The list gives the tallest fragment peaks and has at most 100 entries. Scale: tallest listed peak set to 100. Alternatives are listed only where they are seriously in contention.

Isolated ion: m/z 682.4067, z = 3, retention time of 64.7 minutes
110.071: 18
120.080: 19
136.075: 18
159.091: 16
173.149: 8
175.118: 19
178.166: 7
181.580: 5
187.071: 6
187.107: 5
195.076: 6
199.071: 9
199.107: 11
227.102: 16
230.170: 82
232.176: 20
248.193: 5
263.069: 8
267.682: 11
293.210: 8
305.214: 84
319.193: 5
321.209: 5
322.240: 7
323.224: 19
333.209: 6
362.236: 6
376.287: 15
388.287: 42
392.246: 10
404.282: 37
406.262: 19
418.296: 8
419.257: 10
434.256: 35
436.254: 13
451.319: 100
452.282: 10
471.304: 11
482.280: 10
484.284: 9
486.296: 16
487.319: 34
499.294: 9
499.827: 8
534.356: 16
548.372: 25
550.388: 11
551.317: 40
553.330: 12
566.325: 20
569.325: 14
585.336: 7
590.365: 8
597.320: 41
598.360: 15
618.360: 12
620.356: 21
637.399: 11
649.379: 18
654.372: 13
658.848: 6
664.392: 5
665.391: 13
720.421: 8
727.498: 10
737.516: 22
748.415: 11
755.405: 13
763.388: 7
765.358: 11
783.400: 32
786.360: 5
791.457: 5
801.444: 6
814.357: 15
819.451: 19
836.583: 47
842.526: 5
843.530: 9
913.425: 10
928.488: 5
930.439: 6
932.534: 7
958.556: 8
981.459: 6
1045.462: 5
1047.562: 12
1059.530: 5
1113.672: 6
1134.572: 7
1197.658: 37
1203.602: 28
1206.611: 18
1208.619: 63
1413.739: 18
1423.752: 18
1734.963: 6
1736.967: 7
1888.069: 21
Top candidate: [+304.2071]-SLDQAIN[+0.9840]DK[+304.2071]K[+304.2071]
Certainty: 0.85
PTMs: a TMTpro tag on the N-terminus, deamidation on N7, a TMTpro tag on K9 and a TMTpro tag on K10
Molecular formula: C71[13C]21H156N16[15N]6O28
Error: -0.2 ppm
Protein match: Structural maintenance of chromosomes protein 3 (Smc3, Q9CW03)
Species: Mus musculus
Neutral mass: 2044.198 Da
Ions assigned:
y(1)	451.319
cleaved tag	305.214
b(2)-H2O	487.319
b(3)	620.356
b(5)	819.451
b(7)	1047.562
b(4)	748.415
b(1)	392.246
a(4)	720.421
y(3)++	499.827
b(6)	932.534
y(4)	1113.672
b(5)-H2O	801.444
a(5)	791.457

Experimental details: Sample: Mus musculus. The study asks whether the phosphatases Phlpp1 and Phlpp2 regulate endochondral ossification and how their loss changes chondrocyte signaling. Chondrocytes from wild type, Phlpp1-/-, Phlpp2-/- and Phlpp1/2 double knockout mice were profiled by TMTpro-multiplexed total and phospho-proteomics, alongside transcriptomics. Sample details: material: chondrocytes; extract: total protein (unenriched); fraction: 04. Cleavage enzyme: trypsin. Spectrometer: Orbitrap Fusion Lumos.